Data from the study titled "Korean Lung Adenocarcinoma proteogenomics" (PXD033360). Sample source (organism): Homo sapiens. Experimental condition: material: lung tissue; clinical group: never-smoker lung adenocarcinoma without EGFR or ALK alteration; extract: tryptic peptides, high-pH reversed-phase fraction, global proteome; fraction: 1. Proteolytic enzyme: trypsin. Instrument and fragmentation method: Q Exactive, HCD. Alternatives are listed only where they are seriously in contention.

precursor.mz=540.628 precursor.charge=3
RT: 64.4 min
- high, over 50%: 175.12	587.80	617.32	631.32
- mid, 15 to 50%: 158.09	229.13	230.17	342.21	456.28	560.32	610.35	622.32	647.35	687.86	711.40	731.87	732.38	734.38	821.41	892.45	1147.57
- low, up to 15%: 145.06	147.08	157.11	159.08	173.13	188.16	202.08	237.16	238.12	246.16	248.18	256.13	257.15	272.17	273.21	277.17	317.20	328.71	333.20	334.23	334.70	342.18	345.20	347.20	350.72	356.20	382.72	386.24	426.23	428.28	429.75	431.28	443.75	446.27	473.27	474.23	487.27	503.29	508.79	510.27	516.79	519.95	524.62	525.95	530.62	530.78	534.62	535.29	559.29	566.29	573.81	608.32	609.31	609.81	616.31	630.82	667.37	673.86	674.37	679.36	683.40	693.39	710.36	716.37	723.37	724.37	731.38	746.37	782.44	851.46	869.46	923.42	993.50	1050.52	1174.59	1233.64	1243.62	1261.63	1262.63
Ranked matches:
1. [+229.1629]-SRPGTASSSGGSIAR - 99%
Modifications: a TMT 6/10/11-plex tag on the N-terminus | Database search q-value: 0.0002 | Protein: Nuclear receptor corepressor 2 (NCOR2, Q9Y618) | Protein positions: 1510-1524 | Precursor neutral mass: 1618.862 Da | Residues the ladder does not order: none
Assignments:
- int(SG), 145.06
- y1-H2O, 157.11
- y1-NH3, 158.09
- int(GT), 159.08
- y1, 175.12
- int(SGG), 202.08
- y2-NH3, 229.13
- tag ion, 230.17
- b2²⁺, 237.16
- int(PGT-H2O), 238.12
- y2, 246.16
- int(PGT), 256.13
- b3-NH3²⁺, 277.17
- b1, 317.20
- b5-NH3²⁺, 356.20
- b7²⁺, 443.75
- y4, 446.27
- b2-NH3, 456.28
- b8²⁺, 487.27
- y5, 503.29
- b9²⁺, 530.78
- precursor-H2O³⁺, 534.62
- b10²⁺, 559.29
- y6, 560.32
- b11²⁺, 587.80
- b4-NH3, 610.35
- b12-H2O²⁺, 622.32
- b12²⁺, 631.32
- y7, 647.35
- b13²⁺, 687.86
- b5-NH3, 711.40
- y8-H2O, 716.37
- y8, 734.38
- b6-NH3, 782.44
- y9, 821.41
- b7-NH3, 869.46
- y10, 892.45
- y11, 993.50
- y12, 1050.52
- y13, 1147.57
- b11, 1174.59
- a12, 1233.64
- b12-H2O, 1243.62
- b12, 1261.63
- b12 iso1, 1262.63